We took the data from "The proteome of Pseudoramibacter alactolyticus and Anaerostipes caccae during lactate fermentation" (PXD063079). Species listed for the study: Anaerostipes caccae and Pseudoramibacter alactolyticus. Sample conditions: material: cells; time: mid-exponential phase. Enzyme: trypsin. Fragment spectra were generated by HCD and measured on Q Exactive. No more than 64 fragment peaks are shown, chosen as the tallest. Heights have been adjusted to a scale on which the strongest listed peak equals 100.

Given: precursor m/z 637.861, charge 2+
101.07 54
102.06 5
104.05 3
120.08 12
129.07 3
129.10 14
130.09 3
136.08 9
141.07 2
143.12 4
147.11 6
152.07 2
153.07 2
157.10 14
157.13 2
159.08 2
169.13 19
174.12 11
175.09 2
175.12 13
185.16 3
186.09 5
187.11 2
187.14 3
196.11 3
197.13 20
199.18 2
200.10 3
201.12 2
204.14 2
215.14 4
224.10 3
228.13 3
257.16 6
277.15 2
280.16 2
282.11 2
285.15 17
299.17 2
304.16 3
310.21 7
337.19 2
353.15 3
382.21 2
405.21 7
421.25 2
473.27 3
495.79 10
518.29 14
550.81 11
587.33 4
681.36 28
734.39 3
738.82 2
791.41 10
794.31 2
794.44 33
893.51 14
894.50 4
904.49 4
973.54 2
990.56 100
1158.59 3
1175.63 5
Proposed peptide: VGQPVLYITER
Est. probability: 99%
Monoisotopic mass: 1273.7030 Da
Backbone bonds with an ion: 9 of 10
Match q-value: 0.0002
Protein: CoA transferase (ANACAC_03495, B0MIP0)
Observed mass: 1273.707 Da
Assignments:
- 175.12: y1 +R
- 304.16: y2 +E
- 405.21: y3 +T
- 518.29: y4 +I
- 681.36: y5 +Y
- 794.44: y6 +L
- 893.51: y7 +V
- 990.56: y8 +P
- 495.79: y8(2+)
- 157.10: b2 +VG
- 285.15: b3 +Q
- 382.21: b4 +P
- 973.54: y8-17
- 550.81: y9-18(2+)
- 129.10: a2
- 257.16: a3
- 169.13: int. PV-28
- 186.09: int. GQ
- 187.14: int. IT-28
- 197.13: int. PV
- 215.14: int. IT
- 277.15: int. LY
- 310.21: int. PVL
- 473.27: int. PVLY
- 101.07: Imm-Q
- 102.06: Imm-E
- 136.08: Imm-Y